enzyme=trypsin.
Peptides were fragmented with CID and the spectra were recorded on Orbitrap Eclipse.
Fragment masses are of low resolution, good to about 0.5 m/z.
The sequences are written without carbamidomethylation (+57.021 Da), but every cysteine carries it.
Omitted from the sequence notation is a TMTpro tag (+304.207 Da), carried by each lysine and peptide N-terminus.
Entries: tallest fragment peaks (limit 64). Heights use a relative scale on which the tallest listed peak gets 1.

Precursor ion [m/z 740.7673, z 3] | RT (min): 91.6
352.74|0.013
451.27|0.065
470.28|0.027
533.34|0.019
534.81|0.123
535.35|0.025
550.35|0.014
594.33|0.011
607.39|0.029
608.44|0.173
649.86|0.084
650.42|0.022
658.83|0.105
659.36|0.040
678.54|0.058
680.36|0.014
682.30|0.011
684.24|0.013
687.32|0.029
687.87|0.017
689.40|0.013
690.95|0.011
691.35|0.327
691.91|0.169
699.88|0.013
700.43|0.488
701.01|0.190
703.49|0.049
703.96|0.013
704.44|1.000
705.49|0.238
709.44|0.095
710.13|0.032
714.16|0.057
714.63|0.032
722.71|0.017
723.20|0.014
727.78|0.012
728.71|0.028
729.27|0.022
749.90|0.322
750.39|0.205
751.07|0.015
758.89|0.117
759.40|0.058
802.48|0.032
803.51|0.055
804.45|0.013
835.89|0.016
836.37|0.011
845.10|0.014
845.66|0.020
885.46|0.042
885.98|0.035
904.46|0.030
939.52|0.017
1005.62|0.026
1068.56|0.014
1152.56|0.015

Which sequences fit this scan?
IDGVLHEFTTVPGVK
Confidence: high
Could also be: none

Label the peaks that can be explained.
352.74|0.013 unassigned
451.27|0.065 y1
470.28|0.027 b6²⁺
533.34|0.019 unassigned
534.81|0.123 b7²⁺
535.35|0.025 unassigned
550.35|0.014 unassigned
594.33|0.011 unassigned
607.39|0.029 y3
608.44|0.173 b8²⁺
649.86|0.084 b9-H2O²⁺
650.42|0.022 unassigned
658.83|0.105 b9²⁺
659.36|0.040 unassigned
678.54|0.058 unassigned
680.36|0.014 unassigned
682.30|0.011 unassigned
684.24|0.013 unassigned
687.32|0.029 unassigned
687.87|0.017 unassigned
689.40|0.013 unassigned
690.95|0.011 unassigned
691.35|0.327 unassigned
691.91|0.169 unassigned
699.88|0.013 unassigned
700.43|0.488 b10-H2O²⁺
701.01|0.190 unassigned
703.49|0.049 unassigned
703.96|0.013 unassigned
704.44|1.000 y4
705.49|0.238 y4 M+1
709.44|0.095 b10²⁺
710.13|0.032 y10²⁺
714.16|0.057 unassigned
714.63|0.032 unassigned
722.71|0.017 unassigned
723.20|0.014 unassigned
727.78|0.012 unassigned
728.71|0.028 unassigned
729.27|0.022 unassigned
749.90|0.322 b11-H2O²⁺
750.39|0.205 unassigned
751.07|0.015 unassigned
758.89|0.117 b11²⁺
759.40|0.058 unassigned
802.48|0.032 b5
803.51|0.055 y5
804.45|0.013 y5 M+1
835.89|0.016 unassigned
836.37|0.011 unassigned
845.10|0.014 unassigned
845.66|0.020 unassigned
885.46|0.042 b14²⁺
885.98|0.035 unassigned
904.46|0.030 y6
939.52|0.017 unassigned
1005.62|0.026 y7
1068.56|0.014 unassigned
1152.56|0.015 unassigned

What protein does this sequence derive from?
DNA-directed RNA polymerase subunit alpha (rpoA, A0A291QDG2), residues 56 to 70.